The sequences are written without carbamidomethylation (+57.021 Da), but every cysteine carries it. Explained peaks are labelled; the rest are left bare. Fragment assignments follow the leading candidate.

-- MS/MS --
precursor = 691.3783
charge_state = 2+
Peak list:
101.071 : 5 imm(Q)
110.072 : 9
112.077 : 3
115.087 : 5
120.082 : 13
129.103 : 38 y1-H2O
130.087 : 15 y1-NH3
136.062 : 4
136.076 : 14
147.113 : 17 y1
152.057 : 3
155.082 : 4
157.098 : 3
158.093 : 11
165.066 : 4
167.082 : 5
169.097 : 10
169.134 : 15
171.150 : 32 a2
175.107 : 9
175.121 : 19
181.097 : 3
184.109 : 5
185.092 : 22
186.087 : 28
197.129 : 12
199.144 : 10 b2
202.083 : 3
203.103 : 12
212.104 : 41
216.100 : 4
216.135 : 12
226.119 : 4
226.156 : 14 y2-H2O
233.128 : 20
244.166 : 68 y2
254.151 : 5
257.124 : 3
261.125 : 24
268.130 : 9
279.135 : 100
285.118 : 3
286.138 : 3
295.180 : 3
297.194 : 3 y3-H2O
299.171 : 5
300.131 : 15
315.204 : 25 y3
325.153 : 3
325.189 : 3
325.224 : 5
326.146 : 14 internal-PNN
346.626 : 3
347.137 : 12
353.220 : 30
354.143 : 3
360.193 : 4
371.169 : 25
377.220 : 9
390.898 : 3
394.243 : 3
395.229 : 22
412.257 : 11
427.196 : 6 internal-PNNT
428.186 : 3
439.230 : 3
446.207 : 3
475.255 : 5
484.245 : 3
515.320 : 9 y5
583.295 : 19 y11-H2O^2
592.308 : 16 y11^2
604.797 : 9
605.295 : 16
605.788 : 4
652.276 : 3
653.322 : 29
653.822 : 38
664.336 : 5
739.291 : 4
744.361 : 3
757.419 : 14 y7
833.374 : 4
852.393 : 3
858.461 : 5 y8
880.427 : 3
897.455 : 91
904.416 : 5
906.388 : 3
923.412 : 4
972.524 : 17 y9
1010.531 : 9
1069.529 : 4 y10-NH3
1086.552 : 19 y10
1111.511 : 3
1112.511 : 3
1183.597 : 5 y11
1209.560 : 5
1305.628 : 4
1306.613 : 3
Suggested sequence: VVPNNTNQSLAPK (prob. 0.99)
PTMs: none
Mass error: +4.3 ppm
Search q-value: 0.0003
Protein match: U3 snoRNA associated (NCU07551, Q7S2Z8)
Order not shown by the fragments: N7-Q8, S9-L10

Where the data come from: The sample was prepared from Neurospora crassa. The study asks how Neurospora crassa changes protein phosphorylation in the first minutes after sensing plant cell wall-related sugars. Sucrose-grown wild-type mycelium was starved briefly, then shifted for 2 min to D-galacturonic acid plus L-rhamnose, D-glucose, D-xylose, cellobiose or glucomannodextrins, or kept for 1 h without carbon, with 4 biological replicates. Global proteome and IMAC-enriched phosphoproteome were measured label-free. Conditions of this sample: strain: FGSC 2489; genotype: wild type; medium: Vogel's salts, pre-grown on 2% sucrose; treatment: cellobiose; dose: 0.5%; time: 2 minute. Proteins were subjected to digestion with trypsin. Mass spectrometer used: Q Exactive.